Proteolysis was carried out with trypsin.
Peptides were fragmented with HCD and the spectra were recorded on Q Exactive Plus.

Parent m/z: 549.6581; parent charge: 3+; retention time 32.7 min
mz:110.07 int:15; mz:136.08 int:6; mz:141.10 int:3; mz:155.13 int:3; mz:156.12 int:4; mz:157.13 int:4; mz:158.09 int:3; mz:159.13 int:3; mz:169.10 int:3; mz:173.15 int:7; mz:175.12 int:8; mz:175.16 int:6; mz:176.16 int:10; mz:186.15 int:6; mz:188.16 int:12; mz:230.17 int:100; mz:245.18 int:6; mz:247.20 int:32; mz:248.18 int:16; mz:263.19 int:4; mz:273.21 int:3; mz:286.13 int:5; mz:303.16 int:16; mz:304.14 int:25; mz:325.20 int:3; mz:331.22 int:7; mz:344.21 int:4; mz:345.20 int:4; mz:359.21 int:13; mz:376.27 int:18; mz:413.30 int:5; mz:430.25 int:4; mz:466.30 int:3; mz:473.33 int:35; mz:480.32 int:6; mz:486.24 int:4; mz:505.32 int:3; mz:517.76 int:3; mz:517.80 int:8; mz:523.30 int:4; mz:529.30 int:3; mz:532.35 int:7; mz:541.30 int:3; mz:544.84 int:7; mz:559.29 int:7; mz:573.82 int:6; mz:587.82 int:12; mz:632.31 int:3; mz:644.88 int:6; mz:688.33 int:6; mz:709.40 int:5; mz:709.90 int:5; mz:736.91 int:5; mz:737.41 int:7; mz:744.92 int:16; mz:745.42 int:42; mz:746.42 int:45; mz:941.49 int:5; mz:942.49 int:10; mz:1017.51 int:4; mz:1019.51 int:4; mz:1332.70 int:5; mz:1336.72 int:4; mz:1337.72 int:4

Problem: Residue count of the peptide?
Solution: The peptide is 8 residues long.

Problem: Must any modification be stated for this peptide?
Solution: Yes, the peptide has a TMT 6/10/11-plex tag on the N-terminus, a TMT 6/10/11-plex tag on K5 and a TMT 6/10/11-plex tag on K8.

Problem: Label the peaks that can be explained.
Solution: 376.27 (y1), 473.33 (y2), 480.32 (y4(2+)), 544.84 (y5(2+)), 644.88 (y7(2+)), 359.21 (b1), 430.25 (b2), 559.29 (b3), 688.33 (b4), 523.30 (b5(2+)), 587.82 (b6(2+)), 331.22 (a1), 230.17 (tag ion)

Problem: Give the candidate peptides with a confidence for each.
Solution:
1. [TMT6plex]-EAEEK[TMT6plex]EPK[TMT6plex] (0.90)

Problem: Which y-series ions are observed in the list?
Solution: y1, y2, y4, y5 and y7.